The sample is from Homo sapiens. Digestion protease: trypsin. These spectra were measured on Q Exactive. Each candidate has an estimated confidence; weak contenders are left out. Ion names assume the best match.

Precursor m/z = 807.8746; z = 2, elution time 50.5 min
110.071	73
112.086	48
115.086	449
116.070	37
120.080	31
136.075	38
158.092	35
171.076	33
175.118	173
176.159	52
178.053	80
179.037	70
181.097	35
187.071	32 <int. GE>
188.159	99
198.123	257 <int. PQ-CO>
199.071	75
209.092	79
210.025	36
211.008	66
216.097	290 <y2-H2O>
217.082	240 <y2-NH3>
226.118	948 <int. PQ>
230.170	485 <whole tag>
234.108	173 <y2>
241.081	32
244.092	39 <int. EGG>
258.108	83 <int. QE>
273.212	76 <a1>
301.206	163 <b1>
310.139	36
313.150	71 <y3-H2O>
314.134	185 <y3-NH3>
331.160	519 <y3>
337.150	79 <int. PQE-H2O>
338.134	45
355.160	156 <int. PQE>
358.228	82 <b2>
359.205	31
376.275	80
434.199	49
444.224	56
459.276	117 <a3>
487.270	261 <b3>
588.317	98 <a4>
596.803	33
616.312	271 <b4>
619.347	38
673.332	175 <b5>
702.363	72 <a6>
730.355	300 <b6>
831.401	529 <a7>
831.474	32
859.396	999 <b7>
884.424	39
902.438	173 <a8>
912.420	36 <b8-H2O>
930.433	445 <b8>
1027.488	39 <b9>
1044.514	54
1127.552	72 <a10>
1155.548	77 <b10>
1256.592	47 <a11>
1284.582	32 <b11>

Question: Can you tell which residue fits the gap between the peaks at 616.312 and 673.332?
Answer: Gap: 57.020 | Match: glycine (G) | Residue mass: 57.021

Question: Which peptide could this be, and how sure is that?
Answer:
  (tmt)-AGEEGGEAPQEPQS [secure, 99%]

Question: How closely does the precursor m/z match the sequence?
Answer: With a calculated m/z of 807.8759, the error comes to -1.6 ppm.